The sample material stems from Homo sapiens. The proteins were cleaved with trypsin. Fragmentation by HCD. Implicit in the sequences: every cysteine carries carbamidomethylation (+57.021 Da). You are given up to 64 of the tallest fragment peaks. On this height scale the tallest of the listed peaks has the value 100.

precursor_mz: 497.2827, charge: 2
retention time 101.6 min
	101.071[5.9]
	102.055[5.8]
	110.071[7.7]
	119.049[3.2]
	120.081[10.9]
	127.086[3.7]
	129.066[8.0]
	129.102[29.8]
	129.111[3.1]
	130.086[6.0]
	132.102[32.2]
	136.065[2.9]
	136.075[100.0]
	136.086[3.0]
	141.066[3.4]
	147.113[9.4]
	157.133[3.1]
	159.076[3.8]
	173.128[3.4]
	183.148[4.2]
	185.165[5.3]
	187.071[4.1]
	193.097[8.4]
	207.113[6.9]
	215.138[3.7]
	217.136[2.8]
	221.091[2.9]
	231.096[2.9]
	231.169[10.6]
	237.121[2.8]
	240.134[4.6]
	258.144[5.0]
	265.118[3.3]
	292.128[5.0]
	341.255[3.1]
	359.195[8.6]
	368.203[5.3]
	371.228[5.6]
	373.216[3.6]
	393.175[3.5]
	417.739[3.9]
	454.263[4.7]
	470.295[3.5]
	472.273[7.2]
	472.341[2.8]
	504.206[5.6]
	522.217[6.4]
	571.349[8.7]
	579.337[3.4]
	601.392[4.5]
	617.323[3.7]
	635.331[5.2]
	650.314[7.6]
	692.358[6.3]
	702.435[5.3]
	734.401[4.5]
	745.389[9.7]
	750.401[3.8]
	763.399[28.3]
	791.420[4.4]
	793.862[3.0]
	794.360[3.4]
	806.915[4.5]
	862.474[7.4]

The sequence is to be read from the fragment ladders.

In neutral form, the 2+ precursor at m/z 497.2827 has a mass of 992.551 Da.

With water plus a proton (19.018) as the starting point, the y ladder from the C-terminus reads:
y1 132.102: +113.084 = L/I
y2 231.169: +99.067 = V
y4 472.341: +241.172 = a gap consistent with K + L/I
y5 601.392: +129.051 = E
y6 702.435: +101.043 = T
Remainder from the last y ion to MH+: 291.12 = a gap consistent with Q + Y

b series | from N-terminus | start H+ (1.007):
b(n) 129.066: +128.059 = a gap consistent with Q, or A + G
b(n) 292.128: +163.062 = Y
b(n) 393.175: +101.047 = T
b(n) 522.217: +129.042 = E
b(n) 650.314: +128.097 = K
b(n) 763.399: +113.085 = L/I
b(n) 862.474: +99.075 = V
Remainder from the last b ion to MH+ minus water: 113.07 = L/I

The steps fix (128.059 Da)YTEKLVL, where a mass stands for residues that they leave open. L is written for L/I.

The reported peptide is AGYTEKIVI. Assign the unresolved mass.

The gap of 128.059 is AG, calculated 128.059.
Its calculated mass is 992.554 Da, and the precursor gives 992.551.

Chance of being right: 99%
What each peak is: 101.071 -> a2; 102.055 -> immonium E; 129.066 -> b2; 132.102 -> y1; 136.075 -> immonium Y; 193.097 -> int. GY-CO; 221.091 -> int. GY; 231.096 -> int. TE; 231.169 -> y2; 237.121 -> int. YT-CO; 240.134 -> int. EK-H2O; 258.144 -> int. EK; 265.118 -> int. YT; 292.128 -> b3; 341.255 -> int. KIV; 359.195 -> int. TEK; 371.228 -> int. EKI; 393.175 -> b4; 470.295 -> int. EKIV; 472.273 -> int. TEKI; 472.341 -> y4; 504.206 -> b5-H2O; 522.217 -> b5; 601.392 -> y5; 650.314 -> b6; 702.435 -> y6; 745.389 -> b7-H2O; 763.399 -> b7; 862.474 -> b8